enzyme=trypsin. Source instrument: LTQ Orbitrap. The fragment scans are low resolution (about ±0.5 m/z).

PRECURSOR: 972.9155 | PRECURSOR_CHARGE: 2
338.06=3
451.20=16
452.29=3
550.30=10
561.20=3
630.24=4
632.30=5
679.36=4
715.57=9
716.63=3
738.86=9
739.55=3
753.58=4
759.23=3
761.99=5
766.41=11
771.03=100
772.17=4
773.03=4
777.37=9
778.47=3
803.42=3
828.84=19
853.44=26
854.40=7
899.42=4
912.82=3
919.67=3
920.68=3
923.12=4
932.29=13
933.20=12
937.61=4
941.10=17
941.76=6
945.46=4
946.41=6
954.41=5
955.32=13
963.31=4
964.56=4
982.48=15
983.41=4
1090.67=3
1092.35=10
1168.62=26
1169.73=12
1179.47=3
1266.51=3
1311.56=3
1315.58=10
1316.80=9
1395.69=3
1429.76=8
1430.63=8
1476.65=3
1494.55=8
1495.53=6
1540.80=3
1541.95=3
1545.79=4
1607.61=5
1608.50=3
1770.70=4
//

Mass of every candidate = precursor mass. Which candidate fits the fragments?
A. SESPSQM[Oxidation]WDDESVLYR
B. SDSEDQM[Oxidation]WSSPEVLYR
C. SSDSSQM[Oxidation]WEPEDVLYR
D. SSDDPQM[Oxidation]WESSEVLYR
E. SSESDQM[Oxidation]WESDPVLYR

Pick D, SSDDPQM[Oxidation]WESSEVLYR. Tally of matched b and y ions: 10 for A, 11 for B, 9 for C, 22 for D and 10 for E.

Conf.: 99%
Assignments:
338.06	y2
451.20	y3
550.30	y4
679.36	y5
766.41	y6
853.44	y7
982.48	y8
1168.62	y9
1315.58	y10
1540.80	y12
771.03	y12++
828.84	y13++
630.24	b6
777.37	b7
963.31	b8
1092.35	b9
1179.47	b10
1266.51	b11
1494.55	b13
1607.61	b14
759.23	b7-H2O
945.46	b8-H2O
946.41	b8-NH3
1476.65	b13-H2O
452.29	y3 13C
778.47	b7 13C
854.40	y7 13C
983.41	y8 13C
1169.73	y9 13C
1495.53	b13 13C
1541.95	y12 13C
1608.50	b14 13C